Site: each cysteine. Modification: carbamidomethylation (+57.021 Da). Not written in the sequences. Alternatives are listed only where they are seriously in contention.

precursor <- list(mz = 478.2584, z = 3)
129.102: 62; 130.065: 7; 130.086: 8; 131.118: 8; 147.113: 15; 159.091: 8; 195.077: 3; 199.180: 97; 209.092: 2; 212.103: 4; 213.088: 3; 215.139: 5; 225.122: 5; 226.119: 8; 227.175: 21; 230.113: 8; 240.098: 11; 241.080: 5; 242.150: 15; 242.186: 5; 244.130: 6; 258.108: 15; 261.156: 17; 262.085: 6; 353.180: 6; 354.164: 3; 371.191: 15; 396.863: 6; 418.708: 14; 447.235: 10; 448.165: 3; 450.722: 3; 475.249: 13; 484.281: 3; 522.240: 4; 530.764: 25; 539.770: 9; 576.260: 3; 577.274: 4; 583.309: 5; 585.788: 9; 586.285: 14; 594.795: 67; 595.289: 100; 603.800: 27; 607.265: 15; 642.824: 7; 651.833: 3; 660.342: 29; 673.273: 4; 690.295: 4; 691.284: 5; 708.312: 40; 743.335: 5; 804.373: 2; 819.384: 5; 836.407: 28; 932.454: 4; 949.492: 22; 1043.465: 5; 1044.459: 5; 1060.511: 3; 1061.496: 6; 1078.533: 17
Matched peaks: 129.102: y1-H2O | 130.086: y1-NH3 | 147.113: y1 | 159.091: imm W | 199.180: a2 | 227.175: b2 | 230.113: int(QE-CO) | 240.098: int(QE-H2O) | 242.150: int(LQ) | 242.186: int(IK) | 244.130: y2-NH3 | 258.108: int(QE) | 261.156: y2 | 262.085: int(TC) | 353.180: int(LQE-H2O) | 371.191: int(LQE) | 418.708: y6 2+ | 447.235: y3 | 448.165: int(TCW) | 475.249: y7 2+ | 484.281: b4 | 530.764: y8-H2O 2+ | 539.770: y8 2+ | 576.260: int(KTCW) | 594.795: y9-H2O 2+ | 595.289: y9-NH3 2+ | 603.800: y9 2+ | 607.265: y4 | 651.833: y10-NH3 2+ | 660.342: y10 2+ | 690.295: y5-H2O | 691.284: y5-NH3 | 708.312: y5 | 819.384: y6-NH3 | 836.407: y6 | 949.492: y7 | 1078.533: y8
Proposed sequence: LLQEIKTCWNK
Posterior probability: 99%
Alternatives: none close
Modifications: only the fixed ones
Monoisotopic mass: 1431.7544 Da
Mass error: -0.7 ppm
Backbone bonds with an ion: 10 of 10
Observed mass: 1431.753 Da
Residues the ladder does not order: none

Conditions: Sample conditions: run type: standard. Fragmented by HCD. The peptides are synthetic standards.